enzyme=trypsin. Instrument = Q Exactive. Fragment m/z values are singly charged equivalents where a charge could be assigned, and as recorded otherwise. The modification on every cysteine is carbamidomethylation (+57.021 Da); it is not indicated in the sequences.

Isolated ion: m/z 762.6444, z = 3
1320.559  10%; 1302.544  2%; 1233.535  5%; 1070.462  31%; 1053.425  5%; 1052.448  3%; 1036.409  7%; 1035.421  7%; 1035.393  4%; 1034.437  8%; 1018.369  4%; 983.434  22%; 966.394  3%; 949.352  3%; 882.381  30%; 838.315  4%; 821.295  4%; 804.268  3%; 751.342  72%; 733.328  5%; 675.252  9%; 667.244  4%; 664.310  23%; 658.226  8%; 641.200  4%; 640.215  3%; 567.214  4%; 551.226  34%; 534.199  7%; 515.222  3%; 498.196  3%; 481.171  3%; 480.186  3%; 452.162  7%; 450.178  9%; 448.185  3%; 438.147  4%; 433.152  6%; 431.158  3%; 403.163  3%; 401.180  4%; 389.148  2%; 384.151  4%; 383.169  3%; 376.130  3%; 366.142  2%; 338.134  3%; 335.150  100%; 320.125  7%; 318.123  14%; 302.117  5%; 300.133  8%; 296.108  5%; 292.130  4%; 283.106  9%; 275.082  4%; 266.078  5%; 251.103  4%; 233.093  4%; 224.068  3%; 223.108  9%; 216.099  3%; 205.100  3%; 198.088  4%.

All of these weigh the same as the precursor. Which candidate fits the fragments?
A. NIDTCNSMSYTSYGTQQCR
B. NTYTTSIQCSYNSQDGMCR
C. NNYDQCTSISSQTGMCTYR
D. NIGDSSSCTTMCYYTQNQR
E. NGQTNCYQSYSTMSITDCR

E
Series b and y, matched ions: 1 for A, 2 for B, 1 for C, 1 for D and 15 for E.

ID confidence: 99%
Fragment matches: 198.088 (int(TN-H2O)); 216.099 (int(TN)); 223.108 (int(SY-CO)); 233.093 (int(SY-H2O)); 251.103 (int(SY)); 275.082 (int(NC)); 283.106 (b3-NH3); 292.130 (int(YQ)); 300.133 (b3); 318.123 (y2-NH3); 320.125 (int(SYS-H2O)); 335.150 (y2); 338.134 (int(SYS)); 376.130 (int(TNC)); 383.169 (b4-H2O); 384.151 (b4-NH3); 401.180 (b4); 433.152 (y3-NH3); 438.147 (int(NCY)); 450.178 (y3); 452.162 (int(CYQ)); 498.196 (b5-NH3); 515.222 (b5); 534.199 (y4-NH3); 551.226 (y4); 658.226 (b6-NH3); 664.310 (y5); 675.252 (b6); 733.328 (y6-H2O); 751.342 (y6); 821.295 (b7-NH3); 838.315 (b7); 882.381 (y7); 949.352 (b8-NH3); 966.394 (y8-NH3); 983.434 (y8); 1035.393 (b9-H2O); 1052.448 (y9-H2O); 1070.462 (y9); 1233.535 (y10); 1302.544 (y11-H2O); 1320.559 (y11)